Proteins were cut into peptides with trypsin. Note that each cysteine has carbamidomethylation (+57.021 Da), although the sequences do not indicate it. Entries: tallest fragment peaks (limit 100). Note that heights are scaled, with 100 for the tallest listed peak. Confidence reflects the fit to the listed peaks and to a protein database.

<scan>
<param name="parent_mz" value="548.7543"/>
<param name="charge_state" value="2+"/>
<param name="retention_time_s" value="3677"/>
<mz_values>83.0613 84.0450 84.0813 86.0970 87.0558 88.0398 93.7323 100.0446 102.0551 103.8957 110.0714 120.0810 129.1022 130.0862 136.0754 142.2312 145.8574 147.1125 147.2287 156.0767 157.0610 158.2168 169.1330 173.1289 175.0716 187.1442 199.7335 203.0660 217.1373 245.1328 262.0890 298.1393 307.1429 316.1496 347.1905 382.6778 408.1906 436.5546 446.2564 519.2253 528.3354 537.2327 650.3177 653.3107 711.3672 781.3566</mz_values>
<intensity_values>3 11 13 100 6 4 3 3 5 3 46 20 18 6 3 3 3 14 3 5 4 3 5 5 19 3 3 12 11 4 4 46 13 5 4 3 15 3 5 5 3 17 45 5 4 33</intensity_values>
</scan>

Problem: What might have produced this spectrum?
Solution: DSLMLETCK (99%)

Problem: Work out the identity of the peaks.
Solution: y1 at 147.11, y2 at 307.14, y3 at 408.19, y4 at 537.23, y5 at 650.32, y6 at 781.36, b2 at 203.07, b3 at 316.15, y1-18 at 129.10, y1-17 at 130.09, y4-18 at 519.23, b3-18 at 298.14, a1 at 88.04, a2 at 175.07, internal LM-28 at 217.14, internal LM at 245.13, imm E-18 at 84.05, imm K-17 at 84.08, imm L/I at 86.10, imm E at 102.06

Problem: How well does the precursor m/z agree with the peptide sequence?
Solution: The theoretical m/z is 548.7543, which gives an error of 0.0 ppm.